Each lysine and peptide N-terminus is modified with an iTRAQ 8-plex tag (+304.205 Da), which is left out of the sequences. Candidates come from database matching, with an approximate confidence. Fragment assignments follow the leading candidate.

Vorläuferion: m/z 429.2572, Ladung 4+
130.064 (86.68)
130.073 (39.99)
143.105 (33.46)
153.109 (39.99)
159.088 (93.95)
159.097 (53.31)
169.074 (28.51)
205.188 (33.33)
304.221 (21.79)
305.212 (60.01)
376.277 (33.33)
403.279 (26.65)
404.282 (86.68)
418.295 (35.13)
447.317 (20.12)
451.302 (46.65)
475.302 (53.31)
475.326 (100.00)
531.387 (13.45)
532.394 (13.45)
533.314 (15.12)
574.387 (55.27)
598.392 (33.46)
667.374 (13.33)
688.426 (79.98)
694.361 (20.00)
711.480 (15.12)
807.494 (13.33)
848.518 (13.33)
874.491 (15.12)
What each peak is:
y1: 451.302
y2: 598.392
y3: 711.480
b1: 404.282
b2: 475.326
b3: 574.387
b4: 688.426
b5: 874.491
a1: 376.277
a2: 447.317
whole tag: 305.212
Hits:
#1 VAVNWELFK - 99%
Backbone bonds with an ion: 8 of 8; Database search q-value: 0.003; Protein: GGDEF domain-containing protein (TEU_10800, A0A097QWB6); Protein positions: 775-783; Organism: Thermococcus eurythermalis

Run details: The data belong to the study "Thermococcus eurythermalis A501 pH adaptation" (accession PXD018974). Sample source (organism): Thermococcus eurythermalis. Conditions of this sample: strain: A501; material: cells; medium: Thermococcales rich medium; time: mid-exponential phase; mixed conditions: pH 4, pH 7 (control), pH 9; genome: CP008887-CP008888. The peptides result from digestion with trypsin. MS/MS acquired on TripleTOF 5600.